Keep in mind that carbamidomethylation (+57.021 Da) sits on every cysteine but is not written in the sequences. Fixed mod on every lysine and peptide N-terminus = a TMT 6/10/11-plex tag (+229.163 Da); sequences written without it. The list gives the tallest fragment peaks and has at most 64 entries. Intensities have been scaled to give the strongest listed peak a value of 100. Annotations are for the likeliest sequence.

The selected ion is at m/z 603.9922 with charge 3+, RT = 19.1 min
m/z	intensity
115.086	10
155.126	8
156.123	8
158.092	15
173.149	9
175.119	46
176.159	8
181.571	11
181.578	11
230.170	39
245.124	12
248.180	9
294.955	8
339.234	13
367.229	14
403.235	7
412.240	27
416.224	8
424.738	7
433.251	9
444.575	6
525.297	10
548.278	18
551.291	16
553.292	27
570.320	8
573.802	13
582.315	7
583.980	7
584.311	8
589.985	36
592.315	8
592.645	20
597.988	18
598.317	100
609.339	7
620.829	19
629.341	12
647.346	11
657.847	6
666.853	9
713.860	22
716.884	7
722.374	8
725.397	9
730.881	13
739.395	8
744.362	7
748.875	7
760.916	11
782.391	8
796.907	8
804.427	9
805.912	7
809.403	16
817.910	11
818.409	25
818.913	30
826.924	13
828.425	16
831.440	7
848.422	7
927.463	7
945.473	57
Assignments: 158.09 is y1-NH3; 175.12 is y1; 230.17 is intact tag; 245.12 is y2-NH3; 339.23 is a1; 367.23 is b1; 424.74 is b5-NH3(2+); 433.25 is b5(2+); 525.30 is b7(2+); 548.28 is y5; 551.29 is y10(2+); 553.29 is b3; 573.80 is b8-NH3(2+); 582.32 is b8(2+); 597.99 is parent-H2O(3+); 598.32 is parent-NH3(3+); 620.83 is y11-NH3(2+); 629.34 is y11(2+); 647.35 is y6; 666.85 is b10-NH3(2+); 713.86 is y13-NH3(2+); 722.37 is y13(2+); 730.88 is b11-NH3(2+); 739.40 is b11(2+); 744.36 is y7-NH3; 848.42 is y8; 927.46 is y9-H2O; 945.47 is y9
Assignment: HGERRPSNVSQASR
Confidence: 99%
Mods: only the fixed ones
Chemical formula: C70[13C]4H125N28[15N]O24
Theoretical neutral mass: 1808.9557 Da
Precursor error: -0.5 ppm
Taxon: Mus musculus
Observed mass: 1808.955 Da

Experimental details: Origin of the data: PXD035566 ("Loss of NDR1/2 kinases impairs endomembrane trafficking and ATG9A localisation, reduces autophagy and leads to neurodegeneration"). Taxonomy: Mus musculus. Sample details: strain: C57BL/6J background; material: hippocampus; time: postnatal day 20; extract: total proteome (phospho-enrichment flow-through), high-pH reversed-phase fraction; tmt mix: 5 control and 5 Ndr1/2 double knockout hippocampi; fraction: high-pH fraction 4. Enzyme: trypsin. The instrument was Orbitrap Eclipse, and the fragmentation method was HCD.